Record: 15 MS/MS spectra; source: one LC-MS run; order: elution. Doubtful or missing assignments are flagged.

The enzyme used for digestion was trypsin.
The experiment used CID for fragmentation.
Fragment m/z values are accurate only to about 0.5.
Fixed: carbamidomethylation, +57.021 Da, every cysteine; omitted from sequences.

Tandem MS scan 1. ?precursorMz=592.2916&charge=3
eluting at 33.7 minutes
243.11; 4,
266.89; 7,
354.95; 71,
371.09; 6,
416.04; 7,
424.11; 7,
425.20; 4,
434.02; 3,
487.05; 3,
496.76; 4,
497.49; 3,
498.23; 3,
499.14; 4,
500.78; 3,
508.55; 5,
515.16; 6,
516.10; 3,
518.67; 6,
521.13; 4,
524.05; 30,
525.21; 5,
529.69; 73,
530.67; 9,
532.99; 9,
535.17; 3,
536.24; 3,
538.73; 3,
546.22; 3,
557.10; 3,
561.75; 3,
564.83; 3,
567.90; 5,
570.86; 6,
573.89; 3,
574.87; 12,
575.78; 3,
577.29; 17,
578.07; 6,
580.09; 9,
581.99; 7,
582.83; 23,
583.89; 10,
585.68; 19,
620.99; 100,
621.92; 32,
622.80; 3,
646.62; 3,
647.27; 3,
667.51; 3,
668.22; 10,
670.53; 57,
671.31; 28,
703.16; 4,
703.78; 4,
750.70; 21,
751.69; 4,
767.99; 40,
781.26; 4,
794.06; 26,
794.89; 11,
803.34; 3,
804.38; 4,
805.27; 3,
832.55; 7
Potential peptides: unknown

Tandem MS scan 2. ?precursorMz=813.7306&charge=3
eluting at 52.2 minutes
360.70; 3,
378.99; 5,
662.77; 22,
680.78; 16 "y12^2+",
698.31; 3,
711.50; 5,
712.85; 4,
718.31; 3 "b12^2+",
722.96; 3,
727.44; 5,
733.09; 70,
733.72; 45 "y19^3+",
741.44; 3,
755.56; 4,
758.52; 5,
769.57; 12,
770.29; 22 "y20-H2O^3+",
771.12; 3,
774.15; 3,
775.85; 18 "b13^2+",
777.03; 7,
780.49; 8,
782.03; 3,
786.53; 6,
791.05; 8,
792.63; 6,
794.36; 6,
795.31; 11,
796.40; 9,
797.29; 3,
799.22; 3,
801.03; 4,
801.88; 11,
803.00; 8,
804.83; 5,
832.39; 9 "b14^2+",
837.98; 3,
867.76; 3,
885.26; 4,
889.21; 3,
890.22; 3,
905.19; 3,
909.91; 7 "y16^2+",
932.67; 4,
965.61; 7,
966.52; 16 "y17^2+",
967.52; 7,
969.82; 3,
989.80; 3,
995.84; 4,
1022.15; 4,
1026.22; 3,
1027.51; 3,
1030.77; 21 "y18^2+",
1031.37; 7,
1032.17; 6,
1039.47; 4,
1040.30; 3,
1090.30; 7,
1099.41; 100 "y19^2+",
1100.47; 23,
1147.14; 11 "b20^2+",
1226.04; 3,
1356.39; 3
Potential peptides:
1. IQHELEEAEERADIAESQ(deam)VNK (confidence 35%)
2. LQHELEEAEERADIAESQ(deam)VNK (confidence 35%)
3. IQHELEEAEERADIAESQVN(deam)K (confidence 15%)

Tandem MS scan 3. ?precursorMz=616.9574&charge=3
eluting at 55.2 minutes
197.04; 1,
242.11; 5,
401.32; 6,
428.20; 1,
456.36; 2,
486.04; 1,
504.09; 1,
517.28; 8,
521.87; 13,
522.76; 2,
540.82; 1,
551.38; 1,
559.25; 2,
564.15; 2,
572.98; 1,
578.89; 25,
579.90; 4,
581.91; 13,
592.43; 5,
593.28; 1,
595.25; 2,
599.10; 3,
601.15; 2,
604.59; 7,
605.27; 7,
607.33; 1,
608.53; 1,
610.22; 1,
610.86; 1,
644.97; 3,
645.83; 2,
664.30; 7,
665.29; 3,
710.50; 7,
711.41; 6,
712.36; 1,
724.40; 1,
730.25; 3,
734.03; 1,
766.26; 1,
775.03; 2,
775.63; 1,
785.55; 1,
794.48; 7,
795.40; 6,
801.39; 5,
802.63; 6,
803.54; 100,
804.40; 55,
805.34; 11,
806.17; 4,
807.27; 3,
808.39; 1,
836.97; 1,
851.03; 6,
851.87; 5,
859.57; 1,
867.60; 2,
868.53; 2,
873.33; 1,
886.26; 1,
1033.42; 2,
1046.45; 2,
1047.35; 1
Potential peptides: no reliable match

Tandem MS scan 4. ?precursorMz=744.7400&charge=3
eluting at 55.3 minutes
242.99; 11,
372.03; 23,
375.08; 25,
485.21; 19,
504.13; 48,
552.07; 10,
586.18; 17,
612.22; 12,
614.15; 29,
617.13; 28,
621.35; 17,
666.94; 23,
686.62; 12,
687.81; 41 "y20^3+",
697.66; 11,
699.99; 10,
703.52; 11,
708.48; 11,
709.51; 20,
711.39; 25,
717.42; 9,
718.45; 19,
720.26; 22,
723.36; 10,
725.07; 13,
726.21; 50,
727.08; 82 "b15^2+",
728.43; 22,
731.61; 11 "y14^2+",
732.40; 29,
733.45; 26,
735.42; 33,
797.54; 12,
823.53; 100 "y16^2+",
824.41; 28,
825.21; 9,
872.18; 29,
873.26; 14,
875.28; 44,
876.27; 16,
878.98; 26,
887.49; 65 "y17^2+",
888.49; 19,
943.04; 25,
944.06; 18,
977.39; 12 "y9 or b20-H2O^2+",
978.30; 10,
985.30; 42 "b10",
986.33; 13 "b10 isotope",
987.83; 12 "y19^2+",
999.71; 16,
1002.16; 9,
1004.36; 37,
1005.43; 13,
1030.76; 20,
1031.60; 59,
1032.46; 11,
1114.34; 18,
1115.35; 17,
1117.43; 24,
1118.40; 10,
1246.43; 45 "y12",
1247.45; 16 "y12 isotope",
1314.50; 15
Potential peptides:
1. AVSSLQPSQSGVLPTDPVHAIK at M+1 (confidence 50%)

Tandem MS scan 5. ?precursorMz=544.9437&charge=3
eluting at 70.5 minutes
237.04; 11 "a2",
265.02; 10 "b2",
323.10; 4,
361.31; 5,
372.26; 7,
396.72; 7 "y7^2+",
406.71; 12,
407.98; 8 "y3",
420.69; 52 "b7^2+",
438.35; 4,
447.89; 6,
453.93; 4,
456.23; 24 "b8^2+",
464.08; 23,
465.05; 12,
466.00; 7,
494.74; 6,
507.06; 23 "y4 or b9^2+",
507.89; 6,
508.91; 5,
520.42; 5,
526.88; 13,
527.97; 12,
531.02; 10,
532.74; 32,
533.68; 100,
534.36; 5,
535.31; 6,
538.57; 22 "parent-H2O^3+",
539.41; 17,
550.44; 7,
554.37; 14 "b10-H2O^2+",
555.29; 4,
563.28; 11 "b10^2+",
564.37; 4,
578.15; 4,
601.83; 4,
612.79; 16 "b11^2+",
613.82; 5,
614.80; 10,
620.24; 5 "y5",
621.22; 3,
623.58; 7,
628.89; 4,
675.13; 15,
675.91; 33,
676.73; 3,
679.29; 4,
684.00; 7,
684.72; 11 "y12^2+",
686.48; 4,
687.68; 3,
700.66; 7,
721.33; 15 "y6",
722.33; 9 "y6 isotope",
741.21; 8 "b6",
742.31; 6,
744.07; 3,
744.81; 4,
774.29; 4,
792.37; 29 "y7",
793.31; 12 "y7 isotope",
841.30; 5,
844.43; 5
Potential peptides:
1. TYFTNNVATLVFNK at M+1 (confidence 30%)
2. TYFTNNVATLVFN(deam)K (confidence 20%)
3. TYFTNN(deam)VATLVFNK (confidence 20%)
4. TYFTN(deam)NVATLVFNK (confidence 15%)

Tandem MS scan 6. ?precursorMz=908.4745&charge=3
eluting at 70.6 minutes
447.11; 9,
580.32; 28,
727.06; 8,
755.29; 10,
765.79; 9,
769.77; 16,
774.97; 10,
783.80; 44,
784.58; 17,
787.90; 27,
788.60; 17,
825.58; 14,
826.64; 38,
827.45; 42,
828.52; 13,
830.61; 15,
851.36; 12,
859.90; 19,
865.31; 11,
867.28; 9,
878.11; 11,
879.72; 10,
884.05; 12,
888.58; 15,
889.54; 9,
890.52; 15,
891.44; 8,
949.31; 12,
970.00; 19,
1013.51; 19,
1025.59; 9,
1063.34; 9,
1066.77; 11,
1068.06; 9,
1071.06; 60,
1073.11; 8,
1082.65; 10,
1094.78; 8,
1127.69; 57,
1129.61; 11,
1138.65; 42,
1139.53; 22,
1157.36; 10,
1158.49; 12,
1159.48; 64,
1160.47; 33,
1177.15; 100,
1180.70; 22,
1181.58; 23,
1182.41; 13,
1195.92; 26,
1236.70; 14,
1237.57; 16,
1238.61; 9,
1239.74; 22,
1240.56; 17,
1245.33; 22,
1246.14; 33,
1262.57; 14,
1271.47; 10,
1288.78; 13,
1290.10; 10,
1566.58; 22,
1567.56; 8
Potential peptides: no confident match

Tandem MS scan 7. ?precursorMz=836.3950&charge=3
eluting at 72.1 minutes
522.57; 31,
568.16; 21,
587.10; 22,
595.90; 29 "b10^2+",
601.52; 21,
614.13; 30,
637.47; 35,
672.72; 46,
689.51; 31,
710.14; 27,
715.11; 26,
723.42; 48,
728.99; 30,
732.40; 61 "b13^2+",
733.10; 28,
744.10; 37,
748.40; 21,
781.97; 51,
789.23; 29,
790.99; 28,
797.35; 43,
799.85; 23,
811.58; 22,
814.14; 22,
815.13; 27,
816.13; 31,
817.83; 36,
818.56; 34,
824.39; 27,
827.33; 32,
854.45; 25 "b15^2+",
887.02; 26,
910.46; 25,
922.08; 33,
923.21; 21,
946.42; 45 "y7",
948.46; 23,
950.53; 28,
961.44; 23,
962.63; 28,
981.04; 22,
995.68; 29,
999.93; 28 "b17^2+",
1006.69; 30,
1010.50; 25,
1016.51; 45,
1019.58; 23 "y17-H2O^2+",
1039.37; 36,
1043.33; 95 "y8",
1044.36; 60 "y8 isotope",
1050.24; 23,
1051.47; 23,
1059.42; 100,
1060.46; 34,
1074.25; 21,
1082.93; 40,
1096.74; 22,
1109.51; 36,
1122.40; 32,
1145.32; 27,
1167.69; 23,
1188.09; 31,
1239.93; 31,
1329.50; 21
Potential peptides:
1. HDVVDYNYLATATPFYQTTMR at M+1 (confidence 55%)

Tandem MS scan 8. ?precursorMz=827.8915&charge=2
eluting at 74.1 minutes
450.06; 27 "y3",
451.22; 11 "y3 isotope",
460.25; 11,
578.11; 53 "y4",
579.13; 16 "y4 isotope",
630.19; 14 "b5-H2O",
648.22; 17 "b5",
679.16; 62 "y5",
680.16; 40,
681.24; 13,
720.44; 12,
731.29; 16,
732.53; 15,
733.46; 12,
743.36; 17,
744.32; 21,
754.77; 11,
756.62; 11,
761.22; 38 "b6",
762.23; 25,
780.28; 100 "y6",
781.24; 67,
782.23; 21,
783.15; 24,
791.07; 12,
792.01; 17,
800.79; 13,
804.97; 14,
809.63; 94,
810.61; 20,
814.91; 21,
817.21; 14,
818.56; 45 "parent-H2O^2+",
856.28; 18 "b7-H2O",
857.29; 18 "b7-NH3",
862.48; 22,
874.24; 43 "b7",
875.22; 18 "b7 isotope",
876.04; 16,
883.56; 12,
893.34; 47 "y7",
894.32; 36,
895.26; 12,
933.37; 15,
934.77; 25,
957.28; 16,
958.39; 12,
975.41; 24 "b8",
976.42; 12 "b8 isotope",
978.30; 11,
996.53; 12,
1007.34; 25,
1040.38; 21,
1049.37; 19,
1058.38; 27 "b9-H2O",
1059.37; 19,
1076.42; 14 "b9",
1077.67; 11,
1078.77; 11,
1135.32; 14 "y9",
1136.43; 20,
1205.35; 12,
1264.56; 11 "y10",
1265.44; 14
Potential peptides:
1. Q(deam)FLEELLTTQCDR at M+1 (confidence 90%)
Modified residues: deamidation on Q1
Stretches of unproven order: Q1-L3, C11-R13

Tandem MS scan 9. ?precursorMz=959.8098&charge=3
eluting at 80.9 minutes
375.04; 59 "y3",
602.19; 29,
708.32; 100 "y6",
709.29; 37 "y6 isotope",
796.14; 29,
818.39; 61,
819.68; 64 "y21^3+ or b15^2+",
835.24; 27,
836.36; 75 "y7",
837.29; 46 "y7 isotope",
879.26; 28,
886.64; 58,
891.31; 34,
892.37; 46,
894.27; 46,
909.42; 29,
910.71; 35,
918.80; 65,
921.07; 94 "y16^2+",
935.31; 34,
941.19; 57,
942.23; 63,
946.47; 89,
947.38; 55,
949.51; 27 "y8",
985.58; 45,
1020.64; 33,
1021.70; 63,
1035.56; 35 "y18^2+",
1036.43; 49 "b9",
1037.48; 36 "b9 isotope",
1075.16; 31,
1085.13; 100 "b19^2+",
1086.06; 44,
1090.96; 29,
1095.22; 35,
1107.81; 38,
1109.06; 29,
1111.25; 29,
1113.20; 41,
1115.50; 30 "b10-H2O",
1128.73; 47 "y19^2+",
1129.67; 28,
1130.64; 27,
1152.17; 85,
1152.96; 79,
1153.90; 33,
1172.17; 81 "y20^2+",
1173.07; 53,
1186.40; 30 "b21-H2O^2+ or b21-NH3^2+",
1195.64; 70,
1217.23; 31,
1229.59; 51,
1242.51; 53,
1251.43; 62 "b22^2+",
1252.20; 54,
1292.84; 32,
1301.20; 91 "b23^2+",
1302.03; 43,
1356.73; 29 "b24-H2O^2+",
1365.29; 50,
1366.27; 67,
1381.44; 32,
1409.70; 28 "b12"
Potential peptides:
1. SSVFLSWTKPIYDGGCEIQGYIVEK at M+1 (confidence 90%)
Modified residues: only the fixed ones
Stretches of unproven order: S1-L5, T8-K9, P10-Y12, D13-E17, G20-I22, E24-K25

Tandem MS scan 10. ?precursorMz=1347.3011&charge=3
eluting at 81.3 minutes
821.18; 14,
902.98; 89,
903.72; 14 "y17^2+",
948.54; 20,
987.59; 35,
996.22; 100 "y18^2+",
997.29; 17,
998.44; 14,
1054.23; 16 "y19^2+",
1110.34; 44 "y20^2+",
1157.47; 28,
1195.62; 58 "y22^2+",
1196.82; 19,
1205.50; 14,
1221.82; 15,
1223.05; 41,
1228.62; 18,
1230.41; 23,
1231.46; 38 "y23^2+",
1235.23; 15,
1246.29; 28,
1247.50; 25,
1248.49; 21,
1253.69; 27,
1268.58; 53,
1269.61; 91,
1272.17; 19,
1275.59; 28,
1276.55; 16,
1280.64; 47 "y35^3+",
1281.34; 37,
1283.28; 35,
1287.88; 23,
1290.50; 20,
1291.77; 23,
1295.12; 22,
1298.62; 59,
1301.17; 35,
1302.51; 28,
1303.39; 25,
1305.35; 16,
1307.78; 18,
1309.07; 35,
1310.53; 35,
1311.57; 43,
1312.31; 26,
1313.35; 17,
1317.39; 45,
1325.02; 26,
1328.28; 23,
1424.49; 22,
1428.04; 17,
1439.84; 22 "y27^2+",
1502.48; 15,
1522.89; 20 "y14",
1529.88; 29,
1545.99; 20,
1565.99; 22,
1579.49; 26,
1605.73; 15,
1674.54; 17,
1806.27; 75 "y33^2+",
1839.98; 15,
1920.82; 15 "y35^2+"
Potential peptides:
1. QAIDDDCNQTGQMTAGLLDWPQ(deam)GTFASQVTLEGDKVK at M+1 (confidence 70%)
2. Q(deam)AIDDDCNQTGQMTAGLLDWPQGTFASQVTLEGDKVK at M+1 (confidence 5%)

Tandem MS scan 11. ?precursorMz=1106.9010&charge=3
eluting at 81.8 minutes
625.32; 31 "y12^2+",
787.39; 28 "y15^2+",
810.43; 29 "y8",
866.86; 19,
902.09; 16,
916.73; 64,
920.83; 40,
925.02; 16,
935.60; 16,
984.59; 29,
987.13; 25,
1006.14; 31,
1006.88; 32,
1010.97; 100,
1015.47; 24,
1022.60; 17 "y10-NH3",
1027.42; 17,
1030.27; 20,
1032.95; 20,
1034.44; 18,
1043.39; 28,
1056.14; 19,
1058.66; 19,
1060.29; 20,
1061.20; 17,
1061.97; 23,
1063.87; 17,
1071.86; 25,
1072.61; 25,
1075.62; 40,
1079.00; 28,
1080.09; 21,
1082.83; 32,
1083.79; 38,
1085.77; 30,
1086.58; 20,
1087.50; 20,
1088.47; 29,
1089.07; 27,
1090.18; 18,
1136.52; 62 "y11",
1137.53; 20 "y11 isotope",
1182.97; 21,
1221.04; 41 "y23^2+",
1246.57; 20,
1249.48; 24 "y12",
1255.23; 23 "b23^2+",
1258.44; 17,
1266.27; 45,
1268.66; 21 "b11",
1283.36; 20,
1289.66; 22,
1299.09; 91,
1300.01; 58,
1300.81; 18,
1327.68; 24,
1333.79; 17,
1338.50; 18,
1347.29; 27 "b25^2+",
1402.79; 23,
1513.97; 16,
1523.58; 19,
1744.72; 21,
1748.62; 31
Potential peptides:
1. QIPLQSPDLEFGSGFQ(deam)PQVLPTQPSPVAPSR (confidence 20%)
2. QIPLQ(deam)SPDLEFGSGFQPQVLPTQPSPVAPSR (confidence 15%)
3. QIPLQSPDLEFGSGFQPQVLPTQPSPVAPSR at M+1 (confidence 10%)
4. QIPLQSPDLEFGSGFQPQ(deam)VLPTQPSPVAPSR (confidence 10%)

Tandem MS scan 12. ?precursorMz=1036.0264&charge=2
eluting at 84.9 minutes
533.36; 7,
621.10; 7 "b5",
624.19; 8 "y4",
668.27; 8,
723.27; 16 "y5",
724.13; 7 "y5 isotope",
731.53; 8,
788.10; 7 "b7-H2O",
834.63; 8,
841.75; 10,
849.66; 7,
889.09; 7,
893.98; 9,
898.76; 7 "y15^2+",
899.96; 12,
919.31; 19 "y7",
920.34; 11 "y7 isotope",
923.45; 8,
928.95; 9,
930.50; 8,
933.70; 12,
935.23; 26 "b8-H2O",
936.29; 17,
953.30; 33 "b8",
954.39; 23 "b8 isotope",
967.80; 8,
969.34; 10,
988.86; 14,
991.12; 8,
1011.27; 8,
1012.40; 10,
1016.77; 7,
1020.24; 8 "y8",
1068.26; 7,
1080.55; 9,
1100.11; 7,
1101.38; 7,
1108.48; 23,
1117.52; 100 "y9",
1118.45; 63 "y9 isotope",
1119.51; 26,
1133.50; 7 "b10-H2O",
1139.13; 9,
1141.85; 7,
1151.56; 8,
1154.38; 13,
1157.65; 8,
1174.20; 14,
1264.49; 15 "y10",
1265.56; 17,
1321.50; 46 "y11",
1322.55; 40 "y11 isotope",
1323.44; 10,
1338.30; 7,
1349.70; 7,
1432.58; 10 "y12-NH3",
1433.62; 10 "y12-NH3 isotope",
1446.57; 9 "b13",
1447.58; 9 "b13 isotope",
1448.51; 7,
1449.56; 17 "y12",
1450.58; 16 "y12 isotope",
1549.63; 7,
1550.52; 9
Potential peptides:
1. LCFTVQGFPTPVVQWYK at M+1 (confidence 85%)
Modified residues: only the fixed ones
Stretches of unproven order: L1-C2, F3-V5, P11-V12, Q14-K17

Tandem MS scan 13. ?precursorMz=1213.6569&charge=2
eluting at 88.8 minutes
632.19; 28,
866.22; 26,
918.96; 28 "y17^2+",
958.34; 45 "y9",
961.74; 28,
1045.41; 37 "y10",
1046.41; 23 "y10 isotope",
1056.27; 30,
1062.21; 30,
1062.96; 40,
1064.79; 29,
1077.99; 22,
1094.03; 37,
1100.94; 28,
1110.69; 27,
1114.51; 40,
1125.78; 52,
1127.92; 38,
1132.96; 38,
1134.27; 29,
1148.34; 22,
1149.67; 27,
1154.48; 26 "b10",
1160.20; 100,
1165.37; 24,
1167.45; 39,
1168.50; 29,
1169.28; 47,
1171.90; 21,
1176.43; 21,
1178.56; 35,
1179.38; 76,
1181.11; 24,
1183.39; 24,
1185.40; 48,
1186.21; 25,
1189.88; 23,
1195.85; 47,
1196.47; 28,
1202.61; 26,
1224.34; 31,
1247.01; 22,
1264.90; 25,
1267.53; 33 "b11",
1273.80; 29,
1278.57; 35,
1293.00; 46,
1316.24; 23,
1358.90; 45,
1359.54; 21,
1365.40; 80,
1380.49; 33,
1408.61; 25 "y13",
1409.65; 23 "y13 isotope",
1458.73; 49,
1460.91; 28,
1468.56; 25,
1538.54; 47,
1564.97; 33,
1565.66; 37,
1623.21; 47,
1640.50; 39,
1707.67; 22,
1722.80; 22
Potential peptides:
1. LLQYADALEHLLSTGQGVVLER at M+1 (confidence 35%)

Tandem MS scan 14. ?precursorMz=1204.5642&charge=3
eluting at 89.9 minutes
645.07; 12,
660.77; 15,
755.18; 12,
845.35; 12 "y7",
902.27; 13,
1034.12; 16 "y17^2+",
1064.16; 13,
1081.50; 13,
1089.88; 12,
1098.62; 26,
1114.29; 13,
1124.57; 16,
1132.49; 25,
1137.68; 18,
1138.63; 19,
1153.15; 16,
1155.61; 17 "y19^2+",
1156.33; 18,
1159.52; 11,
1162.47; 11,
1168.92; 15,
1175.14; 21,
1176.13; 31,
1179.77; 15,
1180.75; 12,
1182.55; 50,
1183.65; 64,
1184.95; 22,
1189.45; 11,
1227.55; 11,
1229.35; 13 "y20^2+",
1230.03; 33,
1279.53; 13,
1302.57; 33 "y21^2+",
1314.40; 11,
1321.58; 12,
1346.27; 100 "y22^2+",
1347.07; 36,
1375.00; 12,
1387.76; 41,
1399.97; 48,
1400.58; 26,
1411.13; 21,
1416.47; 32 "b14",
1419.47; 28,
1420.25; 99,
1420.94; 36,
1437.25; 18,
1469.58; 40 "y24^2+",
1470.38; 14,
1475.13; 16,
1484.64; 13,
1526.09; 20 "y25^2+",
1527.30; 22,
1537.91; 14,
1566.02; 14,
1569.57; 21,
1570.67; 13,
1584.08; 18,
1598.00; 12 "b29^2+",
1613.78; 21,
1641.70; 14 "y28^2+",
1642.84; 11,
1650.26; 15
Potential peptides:
1. AGAEGSSNVFSM(ox)FDQTQIQEFKEAFTVIDQNR at M+1 (confidence 65%)

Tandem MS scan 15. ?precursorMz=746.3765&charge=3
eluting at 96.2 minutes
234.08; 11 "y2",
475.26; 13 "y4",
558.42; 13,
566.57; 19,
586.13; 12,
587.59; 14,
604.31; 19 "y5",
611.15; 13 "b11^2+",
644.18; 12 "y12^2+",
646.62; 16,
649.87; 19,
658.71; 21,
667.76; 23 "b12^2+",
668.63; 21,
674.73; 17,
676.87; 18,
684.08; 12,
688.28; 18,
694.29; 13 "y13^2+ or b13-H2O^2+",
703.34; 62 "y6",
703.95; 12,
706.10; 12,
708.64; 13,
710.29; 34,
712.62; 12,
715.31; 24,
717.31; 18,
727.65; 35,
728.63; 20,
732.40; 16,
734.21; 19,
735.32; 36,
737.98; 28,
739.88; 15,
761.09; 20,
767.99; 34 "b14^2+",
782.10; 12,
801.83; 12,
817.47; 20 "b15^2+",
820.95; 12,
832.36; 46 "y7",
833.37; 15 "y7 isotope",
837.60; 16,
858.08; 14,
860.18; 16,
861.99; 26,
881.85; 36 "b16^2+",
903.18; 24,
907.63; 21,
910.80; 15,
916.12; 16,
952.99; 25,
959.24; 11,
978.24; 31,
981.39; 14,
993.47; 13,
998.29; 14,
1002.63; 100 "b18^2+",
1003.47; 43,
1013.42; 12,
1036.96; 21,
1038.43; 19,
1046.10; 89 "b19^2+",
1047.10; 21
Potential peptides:
1. AMDFDRDVLSALAEVEQLSK (confidence 90%)
Modified residues: none
Mass error: +1.4 ppm
Stretches of unproven order: A1-V8, L9-A11, Q17-L18